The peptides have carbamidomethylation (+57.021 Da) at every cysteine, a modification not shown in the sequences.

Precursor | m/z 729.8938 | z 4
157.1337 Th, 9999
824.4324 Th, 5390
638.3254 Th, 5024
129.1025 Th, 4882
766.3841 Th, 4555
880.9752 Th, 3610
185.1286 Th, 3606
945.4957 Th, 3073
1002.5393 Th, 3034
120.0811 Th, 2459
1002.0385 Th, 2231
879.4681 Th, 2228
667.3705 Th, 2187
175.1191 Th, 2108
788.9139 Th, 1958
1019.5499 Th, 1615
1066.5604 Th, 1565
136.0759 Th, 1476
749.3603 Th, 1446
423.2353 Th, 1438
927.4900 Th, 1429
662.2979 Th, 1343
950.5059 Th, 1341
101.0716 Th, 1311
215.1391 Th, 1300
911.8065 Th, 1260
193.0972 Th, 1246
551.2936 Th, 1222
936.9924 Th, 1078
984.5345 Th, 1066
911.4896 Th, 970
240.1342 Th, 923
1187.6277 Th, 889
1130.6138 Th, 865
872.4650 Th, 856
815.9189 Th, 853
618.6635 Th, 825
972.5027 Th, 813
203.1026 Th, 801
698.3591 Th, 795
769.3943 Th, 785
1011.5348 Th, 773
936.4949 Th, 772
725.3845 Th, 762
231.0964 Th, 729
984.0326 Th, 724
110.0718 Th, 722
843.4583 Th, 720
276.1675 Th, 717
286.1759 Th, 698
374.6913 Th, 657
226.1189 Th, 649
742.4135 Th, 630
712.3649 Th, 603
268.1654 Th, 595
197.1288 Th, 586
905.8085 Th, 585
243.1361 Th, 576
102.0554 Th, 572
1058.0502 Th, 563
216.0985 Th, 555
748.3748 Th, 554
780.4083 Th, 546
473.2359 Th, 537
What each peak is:
175.1191  y1
276.1675  y2
423.2353  y3
551.2936  y4
638.3254  y5
766.3841  y6
879.4681  y7
950.5059  y8
667.3705  y11 2+
788.9139  y13 2+
824.4324  y14 2+
880.9752  y15 2+
945.4957  y16 2+
1002.0385  y17 2+
1066.5604  y18 2+
1130.6138  y19 2+
1187.6277  y20 2+
911.4896  y23 3+
185.1286  b2
286.1759  b3
927.4900  b16 2+
618.6635  b16 3+
984.0326  b17 2+
1019.5499  b18 2+
748.3748  y6-H2O
749.3603  y6-NH3
374.6913  y6-H2O 2+
815.9189  y14-NH3 2+
872.4650  y15-NH3 2+
936.4949  y16-H2O 2+
1058.0502  y18-NH3 2+
268.1654  b3-H2O
157.1337  a2
725.3845  parent-H2O 4+
197.1288  internal LT-H2O
203.1026  internal TE-CO
215.1391  internal LT
216.0985  internal QS
231.0964  internal TE
243.1361  internal EL
473.2359  internal TEKN
101.0716  imm(Q)
102.0554  imm(E)
120.0811  imm(F)
936.9924  y16-H2O 2+ M+1
984.5345  b17 2+ M+1
1002.5393  y17 2+ M+1
Call: ALTEKNKELEIAQDRNIAIQSQFTR [0.99]
Mods: none | Cleavages seen: 20 of 24 | Organism: Homo sapiens

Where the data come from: This one is from Homo sapiens. Recorded for this sample: material: peripheral blood mononuclear cells; treatment: untreated control; extract: nuclear proteins; method: Q Exactive LC-MS/MS. Digestion: trypsin. Peptide fragmentation: HCD.